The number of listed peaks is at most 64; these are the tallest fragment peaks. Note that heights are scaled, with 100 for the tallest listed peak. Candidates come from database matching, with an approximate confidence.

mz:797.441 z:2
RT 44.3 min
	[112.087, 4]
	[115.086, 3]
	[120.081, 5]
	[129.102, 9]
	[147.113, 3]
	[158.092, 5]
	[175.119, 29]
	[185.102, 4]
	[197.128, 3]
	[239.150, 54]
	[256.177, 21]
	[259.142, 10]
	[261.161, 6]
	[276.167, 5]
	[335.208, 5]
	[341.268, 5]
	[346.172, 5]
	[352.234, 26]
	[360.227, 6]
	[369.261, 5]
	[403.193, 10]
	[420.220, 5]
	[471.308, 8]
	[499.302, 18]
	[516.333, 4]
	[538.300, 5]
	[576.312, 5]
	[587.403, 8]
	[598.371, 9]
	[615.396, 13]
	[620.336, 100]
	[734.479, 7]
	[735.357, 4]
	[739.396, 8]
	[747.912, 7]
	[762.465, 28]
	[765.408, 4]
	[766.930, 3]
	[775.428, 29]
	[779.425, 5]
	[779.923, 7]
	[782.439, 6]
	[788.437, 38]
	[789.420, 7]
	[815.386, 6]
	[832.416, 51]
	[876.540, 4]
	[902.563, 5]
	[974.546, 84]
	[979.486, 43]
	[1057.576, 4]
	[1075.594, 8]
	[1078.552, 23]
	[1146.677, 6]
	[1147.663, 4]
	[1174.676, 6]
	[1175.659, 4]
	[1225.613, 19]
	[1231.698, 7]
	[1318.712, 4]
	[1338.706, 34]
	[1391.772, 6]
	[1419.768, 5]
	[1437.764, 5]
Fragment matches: {"175.12": "y1", "276.17": "y2", "420.22": "y4", "620.34": "y6", "735.36": "y7", "832.42": "y8", "979.49": "y9", "1078.55": "y10", "1225.61": "y11", "1338.71": "y12", "747.91": "y13^2", "256.18": "b2", "369.26": "b3", "516.33": "b4", "615.40": "b5", "762.47": "b6", "974.55": "b8", "1075.59": "b9", "538.30": "b9^2", "1318.71": "b12", "1419.77": "b13", "158.09": "y1-NH3", "259.14": "y2-NH3", "346.17": "y3-NH3", "403.19": "y4-NH3", "815.39": "y8-NH3", "739.40": "y13-NH3^2", "239.15": "b2-NH3", "352.23": "b3-NH3", "499.30": "b4-NH3", "598.37": "b5-NH3", "1057.58": "b9-H2O", "341.27": "a3", "587.40": "a5", "1391.77": "a13", "788.44": "parent-H2O^2", "261.16": "internal LF", "360.23": "internal LFV", "112.09": "Imm-R-NH3", "120.08": "Imm-F"}
Best hit: VRLFVFPDTVGSTR
Assignment confidence: near certain
Also possible: -
Backbone bonds with an ion: 12 of 13
Measured neutral mass: 1592.867 Da
Residues the ladder does not order: G11-S12

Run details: Conditions of this sample: run type: standard. Fragmentation method: HCD. The peptides are synthetic standards.